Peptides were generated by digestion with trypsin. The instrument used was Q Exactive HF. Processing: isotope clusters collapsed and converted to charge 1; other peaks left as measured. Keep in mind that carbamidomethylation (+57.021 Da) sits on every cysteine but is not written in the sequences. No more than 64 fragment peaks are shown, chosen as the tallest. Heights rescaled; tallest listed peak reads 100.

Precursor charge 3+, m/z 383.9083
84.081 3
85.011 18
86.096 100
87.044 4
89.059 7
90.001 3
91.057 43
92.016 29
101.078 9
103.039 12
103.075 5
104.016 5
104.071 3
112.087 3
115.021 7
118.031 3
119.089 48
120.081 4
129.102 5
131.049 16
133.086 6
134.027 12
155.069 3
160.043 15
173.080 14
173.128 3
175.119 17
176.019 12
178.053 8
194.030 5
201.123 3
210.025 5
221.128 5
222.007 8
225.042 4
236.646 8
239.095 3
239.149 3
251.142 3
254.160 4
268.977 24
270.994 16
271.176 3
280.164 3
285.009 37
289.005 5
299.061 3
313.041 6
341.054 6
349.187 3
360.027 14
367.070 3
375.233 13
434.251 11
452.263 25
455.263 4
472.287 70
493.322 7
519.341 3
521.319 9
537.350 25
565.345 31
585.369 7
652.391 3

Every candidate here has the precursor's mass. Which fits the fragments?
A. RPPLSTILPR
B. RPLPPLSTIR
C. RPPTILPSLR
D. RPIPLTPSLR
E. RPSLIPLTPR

Option C: RPPTILPSLR. Matches among the b and y ions: 2 for A, 2 for B, 8 for C, 5 for D and 2 for E.

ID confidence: 99%
Peak labels:
86.096 imm L/I
112.087 imm R-NH3
175.119 y1
236.646 y4++
254.160 b2
271.176 y2-NH3
375.233 y3
434.251 b4-H2O
452.263 b4
455.263 y4-NH3
472.287 y4
537.350 a5
565.345 b5
585.369 y5